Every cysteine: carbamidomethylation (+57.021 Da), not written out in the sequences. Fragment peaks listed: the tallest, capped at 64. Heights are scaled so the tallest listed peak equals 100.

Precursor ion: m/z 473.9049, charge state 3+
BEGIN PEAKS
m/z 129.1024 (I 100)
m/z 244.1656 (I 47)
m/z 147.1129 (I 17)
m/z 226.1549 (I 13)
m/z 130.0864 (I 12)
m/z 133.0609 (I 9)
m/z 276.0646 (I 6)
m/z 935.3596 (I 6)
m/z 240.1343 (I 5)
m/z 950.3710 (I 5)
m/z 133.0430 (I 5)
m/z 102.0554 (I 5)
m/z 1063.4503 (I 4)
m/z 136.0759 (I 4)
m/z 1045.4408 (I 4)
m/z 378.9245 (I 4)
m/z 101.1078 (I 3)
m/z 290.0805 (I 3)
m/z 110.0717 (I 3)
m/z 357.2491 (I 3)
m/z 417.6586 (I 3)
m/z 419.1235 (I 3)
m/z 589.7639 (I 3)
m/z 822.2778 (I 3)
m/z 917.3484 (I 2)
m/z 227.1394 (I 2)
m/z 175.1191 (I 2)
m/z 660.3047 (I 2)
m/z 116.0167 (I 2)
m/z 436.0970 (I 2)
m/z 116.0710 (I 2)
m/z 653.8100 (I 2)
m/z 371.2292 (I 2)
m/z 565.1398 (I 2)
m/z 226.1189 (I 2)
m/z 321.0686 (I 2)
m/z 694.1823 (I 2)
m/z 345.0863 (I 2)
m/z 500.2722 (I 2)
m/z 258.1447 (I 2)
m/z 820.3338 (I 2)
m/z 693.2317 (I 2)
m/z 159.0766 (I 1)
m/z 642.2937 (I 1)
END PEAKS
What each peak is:
- y1 +K, 147.1129
- y2 +P, 244.1656
- y3 +I, 357.2491
- y9²⁺, 589.7639
- y10²⁺ +K, 653.8100
- b7, 935.3596
- b8 +K, 1063.4503
- y1-H2O, 129.1024
- y1-NH3, 130.0864
- y2-H2O, 226.1549
- y2-NH3, 227.1394
- b7-H2O, 917.3484
- b8-H2O, 1045.4408
- EKI internal, 371.2292
- CEE internal, 419.1235
- DCC internal, 436.0970
- EEKI internal, 500.2722
- DCCE internal, 565.1398
- immonium K, 101.1078
- immonium E, 102.0554
- immonium C(cam), 133.0430
Ranking:
1. IKDCCEEKIPK: 99%
Modified residues: only the fixed ones
Chemical formula: C59H102N16O20S2
Precursor mass error: +2.2 ppm
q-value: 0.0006
Protein: Afamin (AFM, F7B3I5)
Organism: Equus caballus

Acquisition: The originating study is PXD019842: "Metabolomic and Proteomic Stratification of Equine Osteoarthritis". In terms of species, the sample is from Equus caballus. Conditions of this sample: material: synovial fluid; extract: native (no depletion). Digestion: trypsin. Which instrument? Q Exactive.